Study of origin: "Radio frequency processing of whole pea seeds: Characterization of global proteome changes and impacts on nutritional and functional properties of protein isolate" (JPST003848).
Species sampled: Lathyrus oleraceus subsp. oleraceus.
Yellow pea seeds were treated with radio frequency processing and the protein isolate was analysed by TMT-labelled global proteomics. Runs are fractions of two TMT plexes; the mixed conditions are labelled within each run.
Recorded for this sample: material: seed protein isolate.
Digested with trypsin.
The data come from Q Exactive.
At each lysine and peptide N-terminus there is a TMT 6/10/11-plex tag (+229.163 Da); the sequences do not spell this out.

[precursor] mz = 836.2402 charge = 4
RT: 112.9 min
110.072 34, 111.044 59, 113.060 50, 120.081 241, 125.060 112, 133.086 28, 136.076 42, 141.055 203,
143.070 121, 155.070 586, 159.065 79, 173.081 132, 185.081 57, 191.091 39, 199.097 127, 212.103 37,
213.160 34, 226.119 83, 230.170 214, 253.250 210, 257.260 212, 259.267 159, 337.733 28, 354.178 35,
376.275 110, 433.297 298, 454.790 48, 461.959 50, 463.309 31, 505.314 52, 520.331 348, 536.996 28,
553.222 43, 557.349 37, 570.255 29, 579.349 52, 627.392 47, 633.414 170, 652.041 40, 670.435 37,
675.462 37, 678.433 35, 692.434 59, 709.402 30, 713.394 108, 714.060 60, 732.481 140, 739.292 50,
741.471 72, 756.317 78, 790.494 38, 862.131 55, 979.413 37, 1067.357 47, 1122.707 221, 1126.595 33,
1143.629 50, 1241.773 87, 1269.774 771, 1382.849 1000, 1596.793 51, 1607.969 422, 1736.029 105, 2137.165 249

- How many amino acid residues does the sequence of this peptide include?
  Number of residues: 24.

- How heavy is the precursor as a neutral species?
  3340.932 Da = 4 × (m/z − 1.00728).

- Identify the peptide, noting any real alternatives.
  SKPHTIFLPQQTDADFILVVLSGK (near certain, 99%)

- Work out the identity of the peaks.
  - immonium H, 110.072
- immonium F, 120.081
- internal LV, 213.160
- internal PQ, 226.119
- intact tag, 230.170
- b2(2+), 337.733
- internal PQQ, 354.178
- y1, 376.275
- y2, 433.297
- b4(2+), 454.790
- b5(2+), 505.314
- y3, 520.331
- internal PQQTD, 570.255
- b11(3+), 579.349
- y4, 633.414
- internal PHTIFL, 709.402
- b15(3+), 713.394
- y5, 732.481
- b6, 1122.707
- a7, 1241.773
- b7, 1269.774
- b8, 1382.849
- b10, 1607.969
- b11, 1736.029

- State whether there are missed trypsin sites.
  No missed cleavages.

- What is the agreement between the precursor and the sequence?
  The expected m/z is 836.2415, making the error -1.5 ppm.

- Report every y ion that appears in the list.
  y1, y2, y3, y4 and y5.